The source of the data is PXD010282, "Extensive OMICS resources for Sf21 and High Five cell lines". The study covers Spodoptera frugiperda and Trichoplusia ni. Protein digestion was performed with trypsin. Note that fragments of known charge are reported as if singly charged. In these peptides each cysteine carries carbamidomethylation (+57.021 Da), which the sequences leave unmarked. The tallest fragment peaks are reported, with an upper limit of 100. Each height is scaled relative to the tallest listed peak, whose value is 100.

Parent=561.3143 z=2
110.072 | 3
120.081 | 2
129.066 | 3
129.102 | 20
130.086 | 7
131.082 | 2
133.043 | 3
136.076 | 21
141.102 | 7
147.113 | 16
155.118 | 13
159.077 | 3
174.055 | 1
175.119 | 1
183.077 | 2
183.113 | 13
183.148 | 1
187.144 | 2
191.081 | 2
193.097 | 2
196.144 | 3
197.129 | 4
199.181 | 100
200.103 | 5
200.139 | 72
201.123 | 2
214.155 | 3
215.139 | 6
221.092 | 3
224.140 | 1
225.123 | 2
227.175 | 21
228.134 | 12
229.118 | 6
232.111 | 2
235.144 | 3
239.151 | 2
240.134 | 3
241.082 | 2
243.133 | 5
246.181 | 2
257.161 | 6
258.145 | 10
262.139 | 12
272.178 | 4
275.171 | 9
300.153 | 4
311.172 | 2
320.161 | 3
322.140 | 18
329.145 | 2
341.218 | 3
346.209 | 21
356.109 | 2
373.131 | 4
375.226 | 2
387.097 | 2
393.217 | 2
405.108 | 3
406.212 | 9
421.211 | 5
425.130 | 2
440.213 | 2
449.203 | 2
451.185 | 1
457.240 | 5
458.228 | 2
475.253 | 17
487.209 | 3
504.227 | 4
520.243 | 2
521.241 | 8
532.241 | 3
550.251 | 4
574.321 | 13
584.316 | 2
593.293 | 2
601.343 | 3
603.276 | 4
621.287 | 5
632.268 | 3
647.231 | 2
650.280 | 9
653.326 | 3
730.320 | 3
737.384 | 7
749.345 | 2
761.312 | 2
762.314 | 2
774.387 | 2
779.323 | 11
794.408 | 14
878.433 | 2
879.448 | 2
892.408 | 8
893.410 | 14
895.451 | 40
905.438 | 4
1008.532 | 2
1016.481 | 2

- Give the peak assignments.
  m/z 129.102: y(1)-H2O
m/z 130.086: y(1)-NH3
m/z 131.082: internal TG-CO
m/z 136.076: immonium Y
m/z 147.113: y(1)
m/z 159.077: internal TG
m/z 187.144: internal IT-CO
m/z 193.097: internal GY-CO
m/z 197.129: internal IT-H2O
m/z 199.181: a(2)
m/z 200.103: internal AQ
m/z 201.123: internal VE-CO
m/z 215.139: internal IT
m/z 221.092: internal GY
m/z 227.175: b(2)
m/z 229.118: internal VE
m/z 257.161: y(2)-H2O
m/z 258.145: y(2)-NH3
m/z 275.171: y(2)
m/z 300.153: internal VEA
m/z 320.161: internal GYV
m/z 322.140: internal TGY
m/z 329.145: internal EAQ
m/z 346.209: y(3)
m/z 421.211: internal TGYV
m/z 449.203: internal GYVE
m/z 457.240: y(4)-H2O
m/z 458.228: y(4)-NH3
m/z 475.253: y(4)
m/z 574.321: y(5)
m/z 737.384: y(6)
m/z 794.408: y(7)
m/z 878.433: y(8)-NH3
m/z 895.451: y(8)
m/z 1008.532: y(9)

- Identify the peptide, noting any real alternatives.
  1. LITGYVEAQK [confident]

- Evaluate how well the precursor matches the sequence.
  The m/z calculates to 561.3137, so the error is +1.1 ppm.

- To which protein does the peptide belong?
  Ubiquitin thioesterase OTU (LOC118268297, A0A9R0D3E0, Spodoptera frugiperda), residues 287 to 296.

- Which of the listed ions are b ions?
  b2.

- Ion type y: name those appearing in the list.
  y1, y2, y3, y4, y5, y6, y7, y8 and y9.